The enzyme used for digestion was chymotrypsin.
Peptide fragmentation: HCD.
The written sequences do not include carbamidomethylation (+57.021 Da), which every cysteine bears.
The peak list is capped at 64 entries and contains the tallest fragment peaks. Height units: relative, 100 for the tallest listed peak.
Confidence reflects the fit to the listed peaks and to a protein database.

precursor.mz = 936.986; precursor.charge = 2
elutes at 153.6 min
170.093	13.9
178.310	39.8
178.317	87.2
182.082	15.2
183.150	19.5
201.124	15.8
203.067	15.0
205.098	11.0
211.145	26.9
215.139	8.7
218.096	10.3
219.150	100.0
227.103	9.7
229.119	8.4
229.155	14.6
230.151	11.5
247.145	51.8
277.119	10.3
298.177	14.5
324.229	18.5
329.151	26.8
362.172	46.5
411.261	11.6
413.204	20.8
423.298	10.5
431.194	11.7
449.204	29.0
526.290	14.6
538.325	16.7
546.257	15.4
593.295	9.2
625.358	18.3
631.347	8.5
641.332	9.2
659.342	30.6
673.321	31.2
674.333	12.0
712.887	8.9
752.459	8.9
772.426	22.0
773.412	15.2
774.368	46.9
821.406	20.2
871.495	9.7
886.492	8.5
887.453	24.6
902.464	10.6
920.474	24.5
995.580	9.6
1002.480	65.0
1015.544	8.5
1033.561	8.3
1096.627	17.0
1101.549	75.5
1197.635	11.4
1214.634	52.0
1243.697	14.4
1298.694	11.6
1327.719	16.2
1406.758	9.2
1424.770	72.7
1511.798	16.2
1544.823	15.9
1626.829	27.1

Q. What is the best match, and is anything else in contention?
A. FVDSPIIVDITKDTFY
Estimated probability: 99%

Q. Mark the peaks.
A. 182.08 y1; 183.15 internal-PI-28; 201.12 internal-DI-28; 203.07 internal-DS; 211.15 internal-PI; 215.14 internal-IT; 219.15 a2; 229.12 internal-DI; 230.15 internal-TK; 247.15 b2; 298.18 internal-SPI; 324.23 internal-PII; 329.15 y2; 362.17 b3; 411.26 internal-SPII; 413.20 internal-DSPI; 423.30 internal-PIIV; 431.19 b4-18; 449.20 b4; 538.33 internal-PIIVD; 546.26 b5; 631.35 a6; 641.33 b6-18; 659.34 b6; 673.32 y5; 712.89 y12^2+; 772.43 b7; 774.37 y6; 871.50 b8; 887.45 y7; 1002.48 y8; 1101.55 y9; 1214.63 y10; 1327.72 y11; 1406.76 y12-18; 1424.77 y12; 1511.80 y13; 1544.82 b14; 1626.83 y14

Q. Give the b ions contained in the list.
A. b2, b3, b4, b5, b6, b7, b8 and b14.

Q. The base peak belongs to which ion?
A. The annotation at m/z 219.150 is a2, which stands for the first 2 residues (FV), charge 1+, minus CO.

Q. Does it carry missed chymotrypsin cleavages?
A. It contains 2, located after F1 and F15.

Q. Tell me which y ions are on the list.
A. y1, y2, y5, y6, y7, y8, y9, y10, y11, y12, y13 and y14.